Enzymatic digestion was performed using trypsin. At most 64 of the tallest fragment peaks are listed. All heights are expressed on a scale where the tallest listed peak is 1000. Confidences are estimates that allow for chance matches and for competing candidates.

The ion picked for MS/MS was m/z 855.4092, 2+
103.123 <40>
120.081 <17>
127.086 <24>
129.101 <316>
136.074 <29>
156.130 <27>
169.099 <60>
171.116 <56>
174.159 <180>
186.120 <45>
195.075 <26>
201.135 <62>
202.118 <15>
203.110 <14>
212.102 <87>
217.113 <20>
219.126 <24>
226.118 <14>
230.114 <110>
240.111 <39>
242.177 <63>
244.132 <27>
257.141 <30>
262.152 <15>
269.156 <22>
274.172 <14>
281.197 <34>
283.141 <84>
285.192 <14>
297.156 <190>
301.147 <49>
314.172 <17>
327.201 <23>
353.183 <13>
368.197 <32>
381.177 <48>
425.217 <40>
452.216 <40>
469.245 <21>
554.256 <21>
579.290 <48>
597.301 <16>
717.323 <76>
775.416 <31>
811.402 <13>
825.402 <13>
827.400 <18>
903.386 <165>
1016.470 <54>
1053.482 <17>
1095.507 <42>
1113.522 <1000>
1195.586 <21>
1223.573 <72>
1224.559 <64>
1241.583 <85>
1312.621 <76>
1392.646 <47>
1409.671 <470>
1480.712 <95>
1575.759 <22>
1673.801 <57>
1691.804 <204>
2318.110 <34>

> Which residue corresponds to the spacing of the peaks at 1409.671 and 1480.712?
The spacing comes out at 71.041. That corresponds to alanine (A), residue mass 71.037.

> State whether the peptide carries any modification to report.
No, there is none to report.

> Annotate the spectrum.
262.152,y2 +SR
425.217,y3 +Y
554.256,y4 +E
717.323,y5 +Y
903.386,y7 +GE
1016.470,y8 +I
1113.522,y9 +P
1241.583,y10 +Q
1312.621,y11 +A
1409.671,y12 +P
1480.712,y13 +A
230.114,b2 +QT
469.245,b5 +APA
597.301,b6 +Q
1095.507,y9-H2O
1223.573,y10-H2O
1224.559,y10-NH3
1392.646,y12-NH3
212.102,b2-H2O
283.141,b3-H2O
381.177,b4-NH3
452.216,b5-NH3
579.290,b6-H2O
202.118,a2
169.099,int AP
226.118,int QP
297.156,int PAQ
368.197,int APAQ
136.074,Y immonium

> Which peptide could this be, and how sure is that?
QTAPAQPIGEYEYSR 99%

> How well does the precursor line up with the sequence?
By calculation the m/z is 855.4101, which means an error of -1.1 ppm.